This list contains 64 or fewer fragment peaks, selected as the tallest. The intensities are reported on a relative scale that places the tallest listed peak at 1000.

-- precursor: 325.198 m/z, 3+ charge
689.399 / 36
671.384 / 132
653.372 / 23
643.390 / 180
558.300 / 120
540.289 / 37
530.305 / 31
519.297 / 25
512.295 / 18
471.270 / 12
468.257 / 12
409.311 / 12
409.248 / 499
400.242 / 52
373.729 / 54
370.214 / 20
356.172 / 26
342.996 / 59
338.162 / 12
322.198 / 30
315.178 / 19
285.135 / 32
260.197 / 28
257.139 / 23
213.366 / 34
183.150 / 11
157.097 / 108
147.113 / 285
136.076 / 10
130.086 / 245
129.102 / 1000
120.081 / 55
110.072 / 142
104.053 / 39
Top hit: GVASRVGSLK
Confidence: 0.99
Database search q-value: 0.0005
Measured neutral mass: 972.572 Da
Order not fixed by the main ion series: G1-V2, S4-R5, V6-S8
Labelled peaks:
y1 147.113
y2 260.197
y7²⁺ 373.729
y8²⁺ 409.248
b2 157.097
b5 471.270
y1-NH3 130.086
y8-H2O²⁺ 400.242
a2 129.102
int(ASR) 315.178

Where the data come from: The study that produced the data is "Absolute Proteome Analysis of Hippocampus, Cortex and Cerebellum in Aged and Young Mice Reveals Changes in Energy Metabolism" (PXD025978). organism=Mus musculus. Sample conditions: strain: C57BL/10J; extract: SDS lysate, MED FASP LysC and trypsin digest. The proteins were cleaved with trypsin. Instrument and fragmentation method: Q Exactive HF, HCD.